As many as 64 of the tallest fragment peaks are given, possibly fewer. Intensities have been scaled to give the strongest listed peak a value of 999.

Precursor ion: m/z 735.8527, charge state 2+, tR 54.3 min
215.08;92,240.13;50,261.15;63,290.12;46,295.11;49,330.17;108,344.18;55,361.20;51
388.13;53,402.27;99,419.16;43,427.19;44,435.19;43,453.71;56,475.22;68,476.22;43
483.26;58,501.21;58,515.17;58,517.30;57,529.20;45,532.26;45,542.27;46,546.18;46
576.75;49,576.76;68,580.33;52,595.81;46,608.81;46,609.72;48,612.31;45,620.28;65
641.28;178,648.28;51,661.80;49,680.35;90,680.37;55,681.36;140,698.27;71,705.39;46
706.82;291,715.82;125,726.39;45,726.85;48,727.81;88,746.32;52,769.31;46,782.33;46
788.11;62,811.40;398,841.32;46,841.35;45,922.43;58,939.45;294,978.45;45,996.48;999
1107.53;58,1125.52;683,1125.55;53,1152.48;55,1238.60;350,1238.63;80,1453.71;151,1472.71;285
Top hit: MTIEGQMYDGVVK, probability 0.99
Precursor mass error: +1.0 ppm
Cleavages seen: 8 of 12
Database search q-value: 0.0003
Precursor neutral mass: 1469.691 Da
Stretches of unproven order: M1-T2, G10-K13
Annotated peaks: {"996.48": "y9", "1125.52": "y10", "811.40": "y7", "1238.60": "y11", "939.45": "y8", "402.27": "y4", "215.08": "b2-H2O", "680.35": "y6", "475.22": "b4", "922.43": "y8-NH3", "1107.53": "y10-H2O", "517.30": "y5", "726.85": "parent-H2O++", "978.45": "y9-H2O"}

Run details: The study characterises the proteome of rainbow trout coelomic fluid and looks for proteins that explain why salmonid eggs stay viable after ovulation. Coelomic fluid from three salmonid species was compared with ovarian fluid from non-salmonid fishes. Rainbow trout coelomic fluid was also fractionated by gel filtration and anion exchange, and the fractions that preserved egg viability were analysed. Proteolytic enzyme: trypsin. MS used: timsTOF Pro.